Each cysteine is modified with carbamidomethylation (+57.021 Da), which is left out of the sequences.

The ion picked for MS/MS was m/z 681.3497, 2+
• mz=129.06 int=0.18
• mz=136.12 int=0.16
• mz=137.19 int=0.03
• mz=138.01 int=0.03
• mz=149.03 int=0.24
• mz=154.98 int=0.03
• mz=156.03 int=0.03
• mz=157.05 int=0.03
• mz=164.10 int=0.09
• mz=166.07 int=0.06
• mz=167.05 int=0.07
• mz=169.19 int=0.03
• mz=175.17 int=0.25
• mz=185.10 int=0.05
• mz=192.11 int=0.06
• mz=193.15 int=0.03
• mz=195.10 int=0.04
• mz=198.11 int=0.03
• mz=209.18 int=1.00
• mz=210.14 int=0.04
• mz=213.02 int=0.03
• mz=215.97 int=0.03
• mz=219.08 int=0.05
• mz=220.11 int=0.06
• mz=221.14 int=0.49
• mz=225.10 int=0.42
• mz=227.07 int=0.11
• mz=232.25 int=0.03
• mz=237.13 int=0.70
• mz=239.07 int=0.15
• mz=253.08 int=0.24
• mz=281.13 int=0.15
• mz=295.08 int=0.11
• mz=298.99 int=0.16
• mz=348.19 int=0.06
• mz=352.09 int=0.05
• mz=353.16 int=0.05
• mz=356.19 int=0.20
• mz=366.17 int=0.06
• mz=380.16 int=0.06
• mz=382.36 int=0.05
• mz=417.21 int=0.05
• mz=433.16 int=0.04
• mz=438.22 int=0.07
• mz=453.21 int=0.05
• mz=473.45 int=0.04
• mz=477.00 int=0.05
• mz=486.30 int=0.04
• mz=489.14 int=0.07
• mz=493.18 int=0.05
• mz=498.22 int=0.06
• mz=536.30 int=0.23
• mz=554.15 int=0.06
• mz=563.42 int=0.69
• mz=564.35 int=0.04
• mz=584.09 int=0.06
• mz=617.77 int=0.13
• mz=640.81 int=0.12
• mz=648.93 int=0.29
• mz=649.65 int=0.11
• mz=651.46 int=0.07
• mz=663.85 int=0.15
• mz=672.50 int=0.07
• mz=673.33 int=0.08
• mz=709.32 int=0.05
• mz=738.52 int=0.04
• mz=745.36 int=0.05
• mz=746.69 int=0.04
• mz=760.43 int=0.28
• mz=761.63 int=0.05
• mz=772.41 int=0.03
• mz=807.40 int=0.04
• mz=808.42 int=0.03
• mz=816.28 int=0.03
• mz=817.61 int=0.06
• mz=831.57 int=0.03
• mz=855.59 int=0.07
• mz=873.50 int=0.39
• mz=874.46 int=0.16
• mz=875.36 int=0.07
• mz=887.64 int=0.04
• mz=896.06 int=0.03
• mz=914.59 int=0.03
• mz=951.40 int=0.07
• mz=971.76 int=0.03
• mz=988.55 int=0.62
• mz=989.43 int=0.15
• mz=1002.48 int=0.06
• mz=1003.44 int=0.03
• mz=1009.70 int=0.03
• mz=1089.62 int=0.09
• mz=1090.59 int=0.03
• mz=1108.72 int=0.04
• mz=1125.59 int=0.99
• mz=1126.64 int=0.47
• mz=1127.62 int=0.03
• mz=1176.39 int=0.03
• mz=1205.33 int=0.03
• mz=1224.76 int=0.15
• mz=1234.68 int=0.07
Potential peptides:
1. HVHDLSNAAIER: 0.99
Modifications: none | Monoisotopic mass: 1360.6848 Da | Intensity explained: 50% | Source protein: HTH-type transcriptional repressor LfrR (lfrR, A0R5K4) | Location: 65-76 | Taxon: Mycolicibacterium smegmatis | Stretches of unproven order: S6-A8, I10-E11
Fragment matches:
175.17 → y1
209.18 → a2
219.08 → b2-H2O
237.13 → b2
356.19 → b3-H2O
417.21 → y3
563.42 → y10 2+
760.43 → y7
761.63 → y7 M+1
855.59 → y8-H2O
873.50 → y8
874.46 → b8
875.36 → b8 M+1
988.55 → y9
989.43 → y9 M+1
1125.59 → y10
1126.64 → y10 M+1
1224.76 → y11

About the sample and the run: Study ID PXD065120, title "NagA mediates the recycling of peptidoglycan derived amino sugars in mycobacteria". The analysed material came from Mycolicibacterium smegmatis. Conditions of this sample: material: whole cells; medium: Middlebrook 7H9; time: mid-exponential phase (OD600 0.8); genotype: wild type. Proteolysis was carried out with trypsin. Instrument of acquisition: Orbitrap Fusion. MS2 resolution: low (0.5 m/z tolerance).